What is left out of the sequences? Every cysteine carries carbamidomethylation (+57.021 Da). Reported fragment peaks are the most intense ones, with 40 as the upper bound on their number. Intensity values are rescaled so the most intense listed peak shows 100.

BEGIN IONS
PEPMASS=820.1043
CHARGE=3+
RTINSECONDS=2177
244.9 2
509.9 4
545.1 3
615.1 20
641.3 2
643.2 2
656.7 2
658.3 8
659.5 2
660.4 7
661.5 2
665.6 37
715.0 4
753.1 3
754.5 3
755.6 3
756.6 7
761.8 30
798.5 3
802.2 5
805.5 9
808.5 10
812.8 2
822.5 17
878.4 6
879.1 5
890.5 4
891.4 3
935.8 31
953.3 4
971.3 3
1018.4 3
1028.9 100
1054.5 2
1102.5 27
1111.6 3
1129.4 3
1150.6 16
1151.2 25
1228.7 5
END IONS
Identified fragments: {"509.9": "y9++", "615.1": "y11++", "660.4": "y6", "661.5": "y6 iso1", "665.6": "y12++", "715.0": "y13++", "756.6": "y14-H2O++", "761.8": "y20-H2O+++ or y20-NH3+++", "798.5": "b7-H2O", "878.4": "y16++", "890.5": "y8", "935.8": "y17++", "1018.4": "y9", "1028.9": "y18++", "1102.5": "y19++", "1111.6": "b10-H2O", "1129.4": "b10", "1150.6": "y20++", "1228.7": "y11"}
Hits:
  GTPFWNLLTVTPIKDDQGNTIK: very strong, 99%
Modifications: none
Molecular formula: C112H176N28O34
Matched intensity: 73%
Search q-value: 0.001

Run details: The sample derives from Arabidopsis thaliana. Peptides were produced with trypsin as the protease. Mass spectrometer: LTQ Orbitrap. Fragmentation method: CID. Fragment tolerance: 0.5 m/z.